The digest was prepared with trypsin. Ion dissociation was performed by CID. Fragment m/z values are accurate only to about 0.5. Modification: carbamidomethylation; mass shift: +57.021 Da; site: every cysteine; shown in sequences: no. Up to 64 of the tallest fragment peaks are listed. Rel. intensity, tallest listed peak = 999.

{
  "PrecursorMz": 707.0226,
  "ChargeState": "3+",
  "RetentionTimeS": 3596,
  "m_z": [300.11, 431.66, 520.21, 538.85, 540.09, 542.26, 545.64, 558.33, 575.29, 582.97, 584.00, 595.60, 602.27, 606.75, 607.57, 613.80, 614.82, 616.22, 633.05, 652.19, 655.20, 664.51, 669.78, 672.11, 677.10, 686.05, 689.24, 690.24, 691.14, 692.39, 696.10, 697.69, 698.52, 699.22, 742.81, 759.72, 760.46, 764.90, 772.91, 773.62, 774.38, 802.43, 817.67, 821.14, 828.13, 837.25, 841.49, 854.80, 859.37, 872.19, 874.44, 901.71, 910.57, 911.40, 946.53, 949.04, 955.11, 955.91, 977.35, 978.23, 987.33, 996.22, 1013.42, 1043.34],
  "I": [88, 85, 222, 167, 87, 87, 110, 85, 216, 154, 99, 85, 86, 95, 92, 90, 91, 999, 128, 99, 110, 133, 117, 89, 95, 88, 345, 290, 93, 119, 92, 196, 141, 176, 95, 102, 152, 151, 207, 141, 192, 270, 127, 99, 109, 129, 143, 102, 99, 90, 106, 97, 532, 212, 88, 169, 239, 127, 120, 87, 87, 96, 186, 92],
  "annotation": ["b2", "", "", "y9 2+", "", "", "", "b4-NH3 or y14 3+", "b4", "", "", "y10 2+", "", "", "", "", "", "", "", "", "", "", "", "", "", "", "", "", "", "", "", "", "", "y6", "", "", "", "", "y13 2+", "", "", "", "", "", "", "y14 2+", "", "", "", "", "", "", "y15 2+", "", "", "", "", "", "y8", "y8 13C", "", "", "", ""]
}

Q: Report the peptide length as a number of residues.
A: 17 residues in total.

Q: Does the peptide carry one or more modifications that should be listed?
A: Modifications to report: none.

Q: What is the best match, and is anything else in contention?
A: LWFKPEELVDYTHNAEK
Reliability: 0.99
Alternatives: n/a